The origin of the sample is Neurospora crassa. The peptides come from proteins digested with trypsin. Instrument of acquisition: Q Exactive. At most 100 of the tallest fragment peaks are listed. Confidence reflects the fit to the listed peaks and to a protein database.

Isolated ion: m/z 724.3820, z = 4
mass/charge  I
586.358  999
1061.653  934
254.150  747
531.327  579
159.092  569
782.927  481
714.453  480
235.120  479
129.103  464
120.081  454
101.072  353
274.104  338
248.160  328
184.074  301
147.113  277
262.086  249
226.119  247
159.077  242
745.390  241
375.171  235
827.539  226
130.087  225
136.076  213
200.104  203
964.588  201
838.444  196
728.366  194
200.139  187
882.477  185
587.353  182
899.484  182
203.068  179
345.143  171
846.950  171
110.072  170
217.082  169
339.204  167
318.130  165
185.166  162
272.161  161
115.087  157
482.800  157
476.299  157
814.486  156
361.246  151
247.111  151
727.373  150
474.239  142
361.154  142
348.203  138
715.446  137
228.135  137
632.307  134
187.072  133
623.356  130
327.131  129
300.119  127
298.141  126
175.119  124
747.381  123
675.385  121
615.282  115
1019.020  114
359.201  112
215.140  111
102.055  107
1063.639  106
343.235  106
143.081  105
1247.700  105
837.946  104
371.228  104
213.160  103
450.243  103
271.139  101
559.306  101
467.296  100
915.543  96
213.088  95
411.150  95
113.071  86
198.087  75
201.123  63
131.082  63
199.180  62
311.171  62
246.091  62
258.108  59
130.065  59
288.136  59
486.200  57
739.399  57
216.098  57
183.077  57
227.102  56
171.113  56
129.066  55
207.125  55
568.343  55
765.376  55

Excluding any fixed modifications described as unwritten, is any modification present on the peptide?
Yes. To report: oxidation on M5.

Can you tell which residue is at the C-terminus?
Lysine, K.

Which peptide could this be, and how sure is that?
{"GTIVM(ox)NLLSDAAQSETWPHIKPQITK": "very high, 99%"}

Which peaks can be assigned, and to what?
immonium Q (101.072), immonium E (102.055), immonium H (110.072), AA-CO internal (115.087), y(1)-H2O (129.103), y(1)-NH3 (130.087), a(2) (131.082), AA internal (143.081), y(1) (147.113), b(2) (159.077), immonium W (159.092), IV-CO internal (185.166), DA internal (187.072), QS-H2O internal (198.087), AQ internal (200.104), NL-CO internal (200.139), LS internal (201.123), SD internal (203.068), PH-CO internal (207.125), IV internal (213.160), TI internal (215.140), QS internal (216.098), SE internal (217.082), PQ internal (226.119), NL internal (228.135), PH internal (235.120), VM(ox) internal (247.111), y(2) (248.160), b(3)-H2O (254.150), DAA internal (258.108), M(ox)N internal (262.086), AAQ internal (271.139), b(3) (272.161), SDA internal (274.104), TW internal (288.136), SET-H2O internal (300.119), SET internal (318.130), QSE-H2O internal (327.131), PQI internal (339.204), y(3)-H2O (343.235), QSE internal (345.143), PHI internal (348.203), VM(ox)N internal (361.154), y(3) (361.246), b(4) (371.228), M(ox)NL internal (375.171), IKPQ internal (467.296), IVM(ox)N internal (474.239), PHIK internal (476.299), y(8)^2 (482.800), y(9)^2 (531.327), y(5)-H2O (568.343), y(5) (586.358), b(6)-NH3 (615.282), b(6) (632.307), y(6) (714.453), b(7)-H2O (727.373), b(7)-NH3 (728.366), y(12)^2 (739.399), b(7) (745.390), y(13)^2 (782.927), y(7) (827.539), y(14)-H2O^2 (837.946), y(14)-NH3^2 (838.444), y(14)^2 (846.950), y(15)^2 (882.477), y(8) (964.588), y(18)^2 (1019.020), y(9) (1061.653)

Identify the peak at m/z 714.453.
The peak at m/z 714.453 is y(6): the last 6 residues (KPQITK), charge 1+.